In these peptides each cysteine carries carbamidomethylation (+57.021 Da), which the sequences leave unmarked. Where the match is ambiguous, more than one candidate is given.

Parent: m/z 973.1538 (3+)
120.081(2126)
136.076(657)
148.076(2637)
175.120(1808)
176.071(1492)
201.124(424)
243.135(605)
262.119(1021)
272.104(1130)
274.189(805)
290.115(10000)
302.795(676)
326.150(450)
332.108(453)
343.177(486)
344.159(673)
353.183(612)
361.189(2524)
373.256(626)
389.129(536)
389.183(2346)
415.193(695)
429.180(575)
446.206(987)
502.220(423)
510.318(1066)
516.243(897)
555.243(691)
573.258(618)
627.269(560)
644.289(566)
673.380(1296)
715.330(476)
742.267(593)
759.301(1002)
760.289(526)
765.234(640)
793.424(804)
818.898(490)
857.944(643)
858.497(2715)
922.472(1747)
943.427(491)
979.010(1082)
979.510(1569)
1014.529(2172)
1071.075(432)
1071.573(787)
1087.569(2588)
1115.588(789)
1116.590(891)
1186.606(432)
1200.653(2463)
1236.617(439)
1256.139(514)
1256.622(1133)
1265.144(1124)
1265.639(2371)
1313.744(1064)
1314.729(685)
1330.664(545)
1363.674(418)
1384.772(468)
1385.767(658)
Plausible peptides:
1. [+27.9949]-FNVGTDDIAIEESNAIINDGKYHVVR [0.85]
PTMs: formylation on the N-terminus
Theoretical neutral mass: 2916.4254 Da
Cleavages seen: 20 of 25
Neutral mass: 2916.440 Da
Order taken from the database: T5-D7, S13-N14, N18-D19, G20-K21
Assignments: 290.115 [b2] | 858.497 [y7] | 148.076 [a1] | 1087.569 [y9] | 361.189 [a3] | 1200.653 [y10] | 1265.639 [y23(2+) isotope] | 389.183 [b3] | 1014.529 [y18(2+)] | 120.081 [imm. F] | 175.120 [y1] | 922.472 [y16(2+)] | 979.510 [y17(2+) isotope] | 176.071 [b1] | 673.380 [y5] | 1256.622 [y23-17(2+)] | 272.104 [b2-18] | 1265.144 [y23(2+)] | 979.010 [y17(2+)] | 510.318 [y4] | 1313.744 [y11] | 262.119 [a2] | 759.301 [b7-18] | 446.206 [b4] | 274.189 [y2] | 793.424 [y14(2+)] | 1071.573 [y19(2+) isotope] | 415.193 [internal NDGK] | 1385.767 [y12 isotope] | 136.076 [imm. Y] | 857.944 [y15(2+)] | 373.256 [y3] | 243.135 [internal IE] | 429.180 [b4-17] | 389.129 [internal GTDD] | 760.289 [b7-17] | 1256.139 [y23-18(2+)] | 943.427 [b9-18] | 1384.772 [y12] | 332.108 [internal TDD] | 1236.617 [y22(2+)] | 1071.075 [y19(2+)]

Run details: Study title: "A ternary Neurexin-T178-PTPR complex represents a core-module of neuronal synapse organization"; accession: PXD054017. Organisms in this study: Mus musculus and Rattus norvegicus. Peptides were produced with trypsin as the protease. Fragmentation = HCD.